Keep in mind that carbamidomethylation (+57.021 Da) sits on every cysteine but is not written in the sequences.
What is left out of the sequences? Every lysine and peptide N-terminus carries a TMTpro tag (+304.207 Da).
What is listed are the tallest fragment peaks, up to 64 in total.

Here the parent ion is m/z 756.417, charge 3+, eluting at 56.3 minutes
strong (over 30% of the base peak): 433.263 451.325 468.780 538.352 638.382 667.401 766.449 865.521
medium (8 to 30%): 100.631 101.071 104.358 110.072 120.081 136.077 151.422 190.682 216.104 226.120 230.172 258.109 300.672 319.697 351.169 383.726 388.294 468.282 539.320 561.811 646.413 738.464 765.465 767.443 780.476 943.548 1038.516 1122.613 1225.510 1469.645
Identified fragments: 451.325 [y1], 538.352 [y2], 667.401 [y3], 780.476 [y4], 943.548 [y5], 468.282 [b1], 539.320 [b2], 638.382 [b3], 766.449 [b4], 865.521 [b5], 1122.613 [b8], 258.109 [int(AEG)], 101.071 [Imm-Q], 136.077 [Imm-Y]
Sequence: YAVQVAEGMAYLESK (99%)
Modifications: only the fixed ones
Formula: C90[13C]14H165N19[15N]4O30S
Calculated mass: 2266.2165 Da
Intensity explained: 54%
Cleavages seen: 11 of 14
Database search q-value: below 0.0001
Source protein: Activated CDC42 kinase 1 (Tnk2, O54967)
Position in protein: 232-246
Residues the ladder does not order: A6-G8, M9-A10

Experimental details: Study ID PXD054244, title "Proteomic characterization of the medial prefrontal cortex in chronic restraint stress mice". Organism(s): Mus musculus. Sample conditions: material: medial prefrontal cortex. Enzymatic digestion was performed using trypsin. For these measurements the instrument was Orbitrap Fusion Lumos.